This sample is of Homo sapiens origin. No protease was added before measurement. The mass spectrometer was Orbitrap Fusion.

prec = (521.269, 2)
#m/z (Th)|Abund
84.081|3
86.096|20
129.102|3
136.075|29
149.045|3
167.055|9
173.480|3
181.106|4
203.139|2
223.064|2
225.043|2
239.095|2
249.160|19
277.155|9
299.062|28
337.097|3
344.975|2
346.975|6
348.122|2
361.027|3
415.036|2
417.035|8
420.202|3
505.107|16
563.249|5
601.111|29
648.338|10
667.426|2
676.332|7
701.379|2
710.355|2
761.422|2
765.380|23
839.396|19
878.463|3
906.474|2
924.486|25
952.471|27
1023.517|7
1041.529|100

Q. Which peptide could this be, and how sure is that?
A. YLSKAM[Oxidation]EIA
Chance of being right: 98%

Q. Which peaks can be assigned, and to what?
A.
imm(K-NH3)	84.081
imm(L/I)	86.096
imm(Y)	136.075
y2	203.139
a2	249.160
b2	277.155
AM[Oxidation]E internal	348.122
b7^2	420.202
y7-CH4SO	701.379
b6	710.355
y7	765.380
b7	839.396
y8	878.463
prec	1041.529

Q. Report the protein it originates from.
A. Serine/threonine-protein kinase RIO1 (RIOK1, Q9BRS2), residues 398 to 406.

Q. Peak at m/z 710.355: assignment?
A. The peak at m/z 710.355 comes from b6, that is, the first 6 residues (YLSKAM), charge 1+.